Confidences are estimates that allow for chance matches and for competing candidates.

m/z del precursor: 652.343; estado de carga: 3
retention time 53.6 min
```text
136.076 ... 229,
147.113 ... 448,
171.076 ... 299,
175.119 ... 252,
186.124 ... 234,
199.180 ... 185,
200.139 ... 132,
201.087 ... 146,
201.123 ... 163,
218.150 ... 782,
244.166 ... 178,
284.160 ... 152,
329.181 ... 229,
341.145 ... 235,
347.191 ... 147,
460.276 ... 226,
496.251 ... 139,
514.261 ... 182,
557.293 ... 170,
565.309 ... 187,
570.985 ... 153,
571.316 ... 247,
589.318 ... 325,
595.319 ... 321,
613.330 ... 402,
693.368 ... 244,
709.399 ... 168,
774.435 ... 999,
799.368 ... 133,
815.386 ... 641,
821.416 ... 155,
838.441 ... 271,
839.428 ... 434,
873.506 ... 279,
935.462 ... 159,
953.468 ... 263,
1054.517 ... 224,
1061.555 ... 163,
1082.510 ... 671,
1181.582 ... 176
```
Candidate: EDLRVPENEVGKEIEAK - almost certain, 99%
Modified residues: none; Molecular formula: C83H139N23O31; Calculated monoisotopic mass: 1954.0007 Da; Matched intensity: 71%; Bond coverage: 12 of 16; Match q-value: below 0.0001; Species: Dicentrarchus labrax; Observed mass: 1954.007 Da; Order taken from the database: E1-D2, L3-R4, P6-E7, G11-K12
Fragment matches: 147.113 y1, 218.150 y2, 347.191 y3, 460.276 y4, 589.318 y5, 774.435 y7, 873.506 y8, 570.985 y15(3+), 514.261 b4, 613.330 b5, 839.428 b7, 953.468 b8, 1082.510 b9, 1181.582 b10, 200.139 y2-18, 201.123 y2-17, 329.181 y3-18, 496.251 b4-18, 595.319 b5-18, 821.416 b7-18, 935.462 b8-18, 1054.517 a9, 186.124 GK internal, 201.087 EA internal, 341.145 PEN internal, 571.316 y15(3+)+i

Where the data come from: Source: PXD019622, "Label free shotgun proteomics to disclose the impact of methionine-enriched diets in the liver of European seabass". Sample: Dicentrarchus labrax. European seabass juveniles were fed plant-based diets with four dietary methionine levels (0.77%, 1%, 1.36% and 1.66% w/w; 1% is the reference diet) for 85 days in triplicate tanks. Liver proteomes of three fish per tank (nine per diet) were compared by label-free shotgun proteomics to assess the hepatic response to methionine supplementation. The protein sample was treated with trypsin for digestion. Run on Q Exactive.